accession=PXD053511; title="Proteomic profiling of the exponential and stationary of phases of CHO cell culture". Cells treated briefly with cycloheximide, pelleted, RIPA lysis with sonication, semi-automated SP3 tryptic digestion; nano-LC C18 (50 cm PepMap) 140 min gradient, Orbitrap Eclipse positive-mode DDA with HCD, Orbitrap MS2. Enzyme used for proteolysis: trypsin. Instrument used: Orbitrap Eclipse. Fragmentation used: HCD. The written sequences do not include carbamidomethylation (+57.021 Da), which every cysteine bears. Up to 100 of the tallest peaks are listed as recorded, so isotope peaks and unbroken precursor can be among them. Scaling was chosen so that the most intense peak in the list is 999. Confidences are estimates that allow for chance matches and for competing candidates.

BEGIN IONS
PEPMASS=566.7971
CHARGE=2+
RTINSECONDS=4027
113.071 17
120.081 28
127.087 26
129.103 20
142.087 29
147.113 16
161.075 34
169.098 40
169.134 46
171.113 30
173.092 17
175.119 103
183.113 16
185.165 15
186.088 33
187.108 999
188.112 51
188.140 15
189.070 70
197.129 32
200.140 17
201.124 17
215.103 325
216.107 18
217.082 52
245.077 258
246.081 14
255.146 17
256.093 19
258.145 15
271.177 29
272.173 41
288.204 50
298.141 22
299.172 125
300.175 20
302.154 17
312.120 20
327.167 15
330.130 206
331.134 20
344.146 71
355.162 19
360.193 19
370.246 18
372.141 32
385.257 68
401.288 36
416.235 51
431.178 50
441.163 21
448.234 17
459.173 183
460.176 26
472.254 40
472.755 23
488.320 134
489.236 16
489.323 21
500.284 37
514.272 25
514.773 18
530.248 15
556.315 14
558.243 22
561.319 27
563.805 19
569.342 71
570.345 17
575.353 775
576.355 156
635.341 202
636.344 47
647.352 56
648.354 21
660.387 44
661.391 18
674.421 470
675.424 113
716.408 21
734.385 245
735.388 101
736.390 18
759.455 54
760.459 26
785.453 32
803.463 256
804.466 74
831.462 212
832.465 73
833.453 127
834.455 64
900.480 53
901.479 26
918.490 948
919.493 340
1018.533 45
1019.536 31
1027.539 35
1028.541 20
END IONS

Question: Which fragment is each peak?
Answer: 175.119 (y1); 288.204 (y2); 401.288 (y3); 488.320 (y4); 575.353 (y5); 674.421 (y6); 803.463 (y7); 918.490 (y8); 215.103 (b2); 330.130 (b3); 459.173 (b4); 558.243 (b5); 271.177 (y2-NH3); 785.453 (y7-H2O); 900.480 (y8-H2O); 500.284 (y9-H2O++); 312.120 (b3-H2O); 441.163 (b4-H2O); 187.108 (a2); 431.178 (a4); 530.248 (a5); 183.113 (internal-SL-H2O); 201.124 (internal-SL); 217.082 (internal-DE-CO); 245.077 (internal-DE); 344.146 (internal-VDE); 188.112 (a2 13C); 216.107 (b2 13C); 246.081 (internal-DE 13C); 331.134 (b3 13C); 460.176 (b4 13C); 489.323 (y4 13C); 576.355 (y5 13C); 675.424 (y6 13C); 804.466 (y7 13C); 901.479 (y8-H2O 13C); 919.493 (y8 13C)

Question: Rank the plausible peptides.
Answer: DVDEVSSLIR
How sure: confident, 99%
Probably mixed in: LGQVSFDLPR (2+), giving 171.113 (b2); 272.173 (y2); 299.172 (b3); 385.257 (y3); 647.352 (y5); 734.385 (y6); 833.453 (y7); 1018.533 (y9)